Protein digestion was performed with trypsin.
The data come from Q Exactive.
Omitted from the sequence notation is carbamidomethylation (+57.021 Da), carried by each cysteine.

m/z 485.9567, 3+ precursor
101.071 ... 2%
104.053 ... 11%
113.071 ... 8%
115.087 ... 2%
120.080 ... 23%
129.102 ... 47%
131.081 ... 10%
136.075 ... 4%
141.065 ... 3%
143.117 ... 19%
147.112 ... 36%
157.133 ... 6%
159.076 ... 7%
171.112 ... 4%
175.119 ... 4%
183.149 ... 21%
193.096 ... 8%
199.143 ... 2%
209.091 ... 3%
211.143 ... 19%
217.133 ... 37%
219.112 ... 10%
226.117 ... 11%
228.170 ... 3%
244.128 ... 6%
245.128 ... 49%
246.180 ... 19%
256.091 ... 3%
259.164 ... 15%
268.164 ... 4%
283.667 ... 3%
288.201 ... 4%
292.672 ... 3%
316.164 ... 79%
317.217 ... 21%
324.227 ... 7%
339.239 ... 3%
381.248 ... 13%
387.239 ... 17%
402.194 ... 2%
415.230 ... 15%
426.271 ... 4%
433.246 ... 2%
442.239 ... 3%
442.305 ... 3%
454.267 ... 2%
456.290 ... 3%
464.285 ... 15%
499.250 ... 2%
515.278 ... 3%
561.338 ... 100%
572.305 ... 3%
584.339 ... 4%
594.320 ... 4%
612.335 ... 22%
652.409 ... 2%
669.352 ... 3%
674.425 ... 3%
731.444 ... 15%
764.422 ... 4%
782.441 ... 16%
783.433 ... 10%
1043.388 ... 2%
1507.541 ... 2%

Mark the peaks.
y1 = 147.112, y2 = 246.180, y3 = 317.217, y4 = 464.285, y5 = 561.338, y6 = 674.425, y7 = 731.444, b2 = 159.076, b4 = 402.194, b5 = 499.250, b6 = 612.335, b8 = 782.441, y1-H2O = 129.102, y2-H2O = 228.170, b2-H2O = 141.065, b3-H2O = 256.091, b6-H2O = 594.320, b8-H2O = 764.422, a2 = 131.081, a6 = 584.339, internal-GLP = 268.164, internal-PFA = 316.164, internal-PLL = 324.227, internal-KPL = 339.239, internal-PLLG = 381.248, internal-GLPF = 415.230, internal-DKPL = 454.267, immonium F = 120.080

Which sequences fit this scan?
GTDKPLLGLPFAVK (0.99)